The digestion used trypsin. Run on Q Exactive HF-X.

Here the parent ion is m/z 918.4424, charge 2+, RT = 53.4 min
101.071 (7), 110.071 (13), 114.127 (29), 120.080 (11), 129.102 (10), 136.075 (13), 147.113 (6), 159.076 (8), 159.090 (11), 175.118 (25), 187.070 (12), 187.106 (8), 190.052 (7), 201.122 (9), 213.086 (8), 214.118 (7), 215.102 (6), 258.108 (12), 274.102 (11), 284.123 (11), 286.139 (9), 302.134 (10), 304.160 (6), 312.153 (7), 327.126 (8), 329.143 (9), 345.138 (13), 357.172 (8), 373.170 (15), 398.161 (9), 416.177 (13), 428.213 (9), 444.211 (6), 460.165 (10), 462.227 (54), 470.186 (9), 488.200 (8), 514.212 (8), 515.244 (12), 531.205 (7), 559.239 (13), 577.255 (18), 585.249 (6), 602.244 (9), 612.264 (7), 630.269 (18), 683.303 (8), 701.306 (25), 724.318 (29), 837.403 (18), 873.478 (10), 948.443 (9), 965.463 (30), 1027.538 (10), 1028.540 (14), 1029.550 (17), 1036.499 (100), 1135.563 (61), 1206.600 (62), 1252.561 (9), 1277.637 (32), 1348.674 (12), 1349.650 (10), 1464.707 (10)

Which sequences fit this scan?
ADVSDAAAVAQLFDSAER
Confidence in the match: very strong

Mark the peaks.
{"101.07": "immonium Q", "120.08": "immonium F", "159.08": "a2+", "175.12": "y1+", "187.07": "b2+", "187.11": "int VS", "214.12": "int AAA", "215.10": "int DV", "258.11": "int DAA", "274.10": "int SDA", "284.12": "int DVS-H2O", "286.14": "b3+", "302.13": "int DVS", "304.16": "y2+", "329.14": "int DAAA", "345.14": "int SDAA", "373.17": "b4+", "444.21": "y4-H2O+", "462.23": "y4+", "470.19": "b5-H2O+", "488.20": "b5+", "559.24": "b6+", "577.26": "y5+", "612.26": "b7-H2O+", "630.27": "b7+", "683.30": "b8-H2O+", "701.31": "b8+", "724.32": "y6+", "837.40": "y7+", "948.44": "y8-NH3+", "965.46": "y8+", "1036.50": "y9+", "1135.56": "y10+", "1206.60": "y11+", "1277.64": "y12+", "1348.67": "y13+"}